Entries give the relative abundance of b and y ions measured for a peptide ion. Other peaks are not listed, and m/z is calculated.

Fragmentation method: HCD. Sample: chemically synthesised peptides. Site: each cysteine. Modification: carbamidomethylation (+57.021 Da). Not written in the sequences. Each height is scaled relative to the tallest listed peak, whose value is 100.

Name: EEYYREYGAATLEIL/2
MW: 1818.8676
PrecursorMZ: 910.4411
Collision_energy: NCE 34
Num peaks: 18
132.102 21 y1
245.186 54 y2
259.092 38 b2
374.229 4 y3
422.156 8 b3
545.727 8 b8++
581.246 18 b9++
616.765 13 b10++
667.288 17 b11++
741.320 17 b5
870.363 18 b6
1033.426 25 b7
1090.448 26 b8
1161.485 63 b9
1232.522 77 b10
1333.570 83 b11
1446.654 30 b12
1575.696 100 b13

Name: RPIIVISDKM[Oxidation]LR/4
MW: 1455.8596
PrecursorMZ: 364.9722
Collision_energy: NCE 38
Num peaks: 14
175.119 69 y1
254.161 44 b2
282.170 7 y4++
288.203 24 y2
339.684 6 y5++
367.245 100 b3
383.200 20 y6++
435.238 9 y3
439.742 5 y7++
480.329 38 b4
563.333 14 y4
579.398 7 b5
678.360 6 y5
765.392 21 y6

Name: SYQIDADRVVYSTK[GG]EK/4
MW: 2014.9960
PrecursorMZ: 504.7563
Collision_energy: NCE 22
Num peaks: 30
147.113 15 y1
251.103 56 b2
276.155 14 y2
310.174 7 y4++
353.690 7 y5++
379.161 21 b3
435.222 10 y6++
470.584 4 y11+++
475.222 4 b8++
484.756 8 y7++
492.245 8 b4
508.927 8 y12+++
518.293 29 y3
524.757 13 b9++
534.290 4 y8++
546.621 39 y13+++
574.291 19 b10++
589.307 100 y14+++
612.341 4 y9++
619.341 26 y4
643.662 8 y15+++
655.822 10 b11++
669.854 10 y10++
705.373 26 y11++
706.373 37 y5
762.886 48 y12++
819.428 8 y13++
869.436 23 y6
1048.506 6 b9
1147.574 5 b10

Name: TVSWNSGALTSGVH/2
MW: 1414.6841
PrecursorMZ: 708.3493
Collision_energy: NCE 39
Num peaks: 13
156.077 100 y1
201.123 39 b2
255.145 13 y2
288.155 12 b3
312.167 19 y3
399.199 28 y4
500.246 23 y5
613.330 9 y6
684.367 3 y7
741.389 7 y8
828.421 8 y9
942.464 8 y10
1215.575 2 y12

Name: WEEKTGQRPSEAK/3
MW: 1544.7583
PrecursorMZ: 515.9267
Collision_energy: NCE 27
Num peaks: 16
147.113 13 y1
218.150 64 y2
316.129 21 b2
436.733 6 y8++
445.172 4 b3
487.257 19 y9++
508.251 5 b8++
531.277 4 y5
551.304 21 y10++
615.826 100 y11++
664.815 85 b11++
674.314 1 b5
680.347 60 y12++
700.334 24 b12++
872.458 1 y8
973.506 2 y9

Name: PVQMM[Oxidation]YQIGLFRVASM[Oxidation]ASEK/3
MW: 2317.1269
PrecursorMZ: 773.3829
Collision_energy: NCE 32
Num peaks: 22
147.113 49 y1
197.128 100 b2
276.155 10 y2
325.187 95 b3
363.187 24 y3
434.225 15 y4
456.228 12 b4
603.263 10 b5
656.340 37 y12++
668.292 20 y6
712.882 27 y13++
739.329 12 y7
766.326 10 b6
776.911 41 y14++
858.443 73 y15++
931.961 12 y16++
997.481 71 y17++
1021.997 20 b18++
1061.510 29 y18++
1064.490 12 b9
1111.044 12 y19++
1311.673 22 y12

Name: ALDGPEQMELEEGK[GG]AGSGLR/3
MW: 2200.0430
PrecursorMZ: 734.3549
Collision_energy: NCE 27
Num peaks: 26
175.119 13 y1
185.128 57 b2
288.203 7 y2
300.155 24 b3
345.224 8 y3
357.177 9 b4
430.241 12 y8++
432.257 9 y4
489.278 43 y5
494.762 10 y9++
559.283 7 y10++
560.315 58 y6
615.826 19 y11++
680.347 16 y12++
745.867 15 y13++
802.453 10 y7
809.896 15 y14++
859.474 28 y8
874.418 11 y15++
922.944 45 y16++
951.455 77 y17++
988.517 22 y9
1008.968 100 y18++
1117.560 17 y10
1230.644 13 y11
1359.686 13 y12

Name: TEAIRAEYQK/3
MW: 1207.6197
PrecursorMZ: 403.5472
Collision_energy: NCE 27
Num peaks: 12
147.113 10 y1
231.098 14 b2
275.171 2 y2
302.135 1 b3
397.711 4 y6++
438.235 4 y3
454.253 9 y7++
489.772 100 y8++
531.764 2 b9++
554.293 44 y9++
567.277 1 y4
638.314 2 y5

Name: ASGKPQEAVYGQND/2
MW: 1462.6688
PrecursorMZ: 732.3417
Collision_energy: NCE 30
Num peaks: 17
159.076 7 b2
248.088 72 y2
344.193 8 b4
376.146 7 y3
385.196 18 b8++
433.168 11 y4
569.304 11 b6
596.231 29 y5
665.823 7 b13++
695.299 6 y6
698.347 19 b7
769.384 29 b8
868.452 100 b9
1031.516 45 b10
1088.537 16 b11
1120.491 7 y10
1216.596 17 b12

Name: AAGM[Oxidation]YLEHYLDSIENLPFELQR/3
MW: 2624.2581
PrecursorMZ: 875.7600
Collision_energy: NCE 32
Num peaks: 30
143.081 3 b2
175.119 8 y1
200.103 4 b3
303.178 4 y2
347.138 3 b4
395.216 16 y6++
416.262 8 y3
445.197 2 b8++
510.202 1 b5
526.729 1 b9++
545.304 7 y4
583.271 2 b10++
640.784 4 b11++
684.300 7 b12++
692.373 13 y5
789.425 100 y6
862.385 1 b15++
889.387 3 b8
902.509 8 y7
918.927 3 b16++
1016.552 18 y8
1052.451 4 b9
1145.595 13 y9
1165.535 5 b10
1258.679 2 y10
1280.562 5 b11
1367.594 5 b12
1460.738 2 y12
1480.678 1 b13
1609.720 2 b14

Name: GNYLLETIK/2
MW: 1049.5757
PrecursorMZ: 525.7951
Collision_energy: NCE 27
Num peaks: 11
147.113 7 y1
172.072 35 b2
260.197 4 y2
335.135 29 b3
361.245 11 y3
440.263 10 y7++
448.219 5 b4
490.287 23 y4
603.371 100 y5
716.455 63 y6
879.519 48 y7

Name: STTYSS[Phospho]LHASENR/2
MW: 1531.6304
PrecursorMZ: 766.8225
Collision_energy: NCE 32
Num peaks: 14
175.119 16 y1
189.087 19 b2
289.162 36 y2
290.135 22 b3
357.170 25 y6++
418.204 7 y3
453.198 7 b4
505.237 55 y4
576.274 86 y5
672.783 9 y11++
713.333 100 y6
826.417 34 y7
993.415 15 y8
1243.510 7 y10

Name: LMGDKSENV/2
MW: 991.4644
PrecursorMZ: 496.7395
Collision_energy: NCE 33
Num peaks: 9
118.086 12 y1
232.129 6 y2
245.132 18 b2
576.299 7 y5
691.326 5 y6
748.347 100 y7
761.350 11 b7
875.393 9 b8
879.388 44 y8